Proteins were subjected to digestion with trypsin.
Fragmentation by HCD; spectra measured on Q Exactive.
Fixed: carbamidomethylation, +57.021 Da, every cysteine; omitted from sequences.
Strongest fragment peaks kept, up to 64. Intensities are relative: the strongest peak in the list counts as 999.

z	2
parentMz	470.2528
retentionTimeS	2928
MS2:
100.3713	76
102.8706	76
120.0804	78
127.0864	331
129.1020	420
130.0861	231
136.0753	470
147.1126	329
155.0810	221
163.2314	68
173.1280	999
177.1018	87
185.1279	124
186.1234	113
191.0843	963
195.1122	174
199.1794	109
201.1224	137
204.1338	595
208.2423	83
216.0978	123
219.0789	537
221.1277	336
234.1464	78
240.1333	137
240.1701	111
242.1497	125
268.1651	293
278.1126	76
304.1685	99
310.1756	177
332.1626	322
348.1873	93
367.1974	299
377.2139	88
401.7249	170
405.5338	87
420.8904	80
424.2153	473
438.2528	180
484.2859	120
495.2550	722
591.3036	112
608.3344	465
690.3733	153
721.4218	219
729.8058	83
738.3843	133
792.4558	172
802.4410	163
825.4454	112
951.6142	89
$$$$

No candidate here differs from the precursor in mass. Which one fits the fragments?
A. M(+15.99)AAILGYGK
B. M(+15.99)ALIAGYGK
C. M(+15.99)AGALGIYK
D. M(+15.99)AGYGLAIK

(B)
Count of matched b and y ions: 7 for A, 10 for B, 5 for C and 4 for D.

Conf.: very strong, 99%
Peak assignments: 129.1020 [y1-H2O], 130.0861 [y1-NH3], 136.0753 [immonium Y], 147.1126 [y1], 155.0810 [b2-CH4SO], 185.1279 [int AL], 186.1234 [y2-H2O], 191.0843 [a2], 204.1338 [y2], 219.0789 [b2], 242.1497 [int IAG], 268.1651 [b3-CH4SO], 278.1126 [int GYG], 304.1685 [a3], 332.1626 [b3], 367.1974 [y3], 424.2153 [y4], 438.2528 [precursor-CH4SO++], 495.2550 [y5], 608.3344 [y6], 721.4218 [y7], 792.4558 [y8]